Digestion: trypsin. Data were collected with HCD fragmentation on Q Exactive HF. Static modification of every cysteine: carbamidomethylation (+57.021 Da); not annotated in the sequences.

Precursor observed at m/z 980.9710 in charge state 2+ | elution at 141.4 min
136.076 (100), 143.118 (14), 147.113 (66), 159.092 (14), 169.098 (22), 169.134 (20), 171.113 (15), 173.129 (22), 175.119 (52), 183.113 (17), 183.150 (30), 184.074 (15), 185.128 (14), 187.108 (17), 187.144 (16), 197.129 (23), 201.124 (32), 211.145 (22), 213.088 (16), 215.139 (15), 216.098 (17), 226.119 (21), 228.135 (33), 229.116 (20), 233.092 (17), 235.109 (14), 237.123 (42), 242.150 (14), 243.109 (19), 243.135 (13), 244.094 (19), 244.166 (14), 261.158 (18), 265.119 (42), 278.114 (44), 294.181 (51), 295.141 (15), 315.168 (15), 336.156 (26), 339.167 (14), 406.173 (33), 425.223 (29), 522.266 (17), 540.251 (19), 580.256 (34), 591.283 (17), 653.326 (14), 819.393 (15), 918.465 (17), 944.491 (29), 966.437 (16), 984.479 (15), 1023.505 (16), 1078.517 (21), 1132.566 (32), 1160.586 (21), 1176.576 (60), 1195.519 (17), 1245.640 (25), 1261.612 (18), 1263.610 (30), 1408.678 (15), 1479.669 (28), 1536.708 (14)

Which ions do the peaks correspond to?
147.113 is y_1 +K, 294.181 is y_2 +F, 425.223 is y_3 +M, 540.251 is y_4 +D, 653.326 is y_5 +L, 1023.505 is y_8 +EQL, 1160.586 is y_9 +H, 1261.612 is y_10 +T, 1408.678 is y_11 +F, 278.114 is b_2 +YN, 406.173 is b_3 +Q, 1195.519 is b_9, 1536.708 is b_12 +LLD, 136.076 is immonium Y

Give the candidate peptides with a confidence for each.
- YNQFFTHEQLLDMFK (very high, 99%)